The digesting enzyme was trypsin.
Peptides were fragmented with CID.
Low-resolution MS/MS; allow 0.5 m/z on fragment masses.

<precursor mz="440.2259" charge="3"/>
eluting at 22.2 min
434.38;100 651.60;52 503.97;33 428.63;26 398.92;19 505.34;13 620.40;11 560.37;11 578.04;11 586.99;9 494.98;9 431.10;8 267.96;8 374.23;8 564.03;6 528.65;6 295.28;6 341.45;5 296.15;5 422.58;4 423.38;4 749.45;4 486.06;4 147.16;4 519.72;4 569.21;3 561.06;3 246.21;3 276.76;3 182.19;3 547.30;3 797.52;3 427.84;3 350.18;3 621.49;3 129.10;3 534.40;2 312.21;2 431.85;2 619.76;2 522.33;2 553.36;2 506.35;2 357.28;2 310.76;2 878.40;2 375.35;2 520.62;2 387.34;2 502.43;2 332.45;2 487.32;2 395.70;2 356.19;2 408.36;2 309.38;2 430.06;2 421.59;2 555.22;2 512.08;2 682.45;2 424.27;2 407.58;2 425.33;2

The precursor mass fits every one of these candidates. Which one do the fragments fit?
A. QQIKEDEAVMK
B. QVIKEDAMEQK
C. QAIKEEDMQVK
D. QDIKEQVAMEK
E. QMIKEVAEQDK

Answer C: QAIKEEDMQVK. Match counts for b and y ions: 2 for A, 7 for B, 13 for C, 6 for D and 4 for E.

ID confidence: 99%
Identified fragments: 147.16 y_1, 182.19 b_2-H2O, 246.21 y_2, 295.28 b_3-H2O, 310.76 y_5²⁺, 350.18 b_6²⁺, 357.28 y_3-NH3, 398.92 b_7-H2O²⁺, 431.10 y_7-H2O²⁺ or y_7-NH3²⁺, 434.38 parent-H2O³⁺, 494.98 y_8-H2O²⁺, 503.97 y_8²⁺, 505.34 y_4, 506.35 y_4+i, 553.36 b_5-NH3, 560.37 y_9²⁺, 578.04 b_10-H2O²⁺, 586.99 b_10²⁺ or y_10-H2O²⁺, 620.40 y_5, 621.49 y_5+i, 749.45 y_6, 878.40 y_7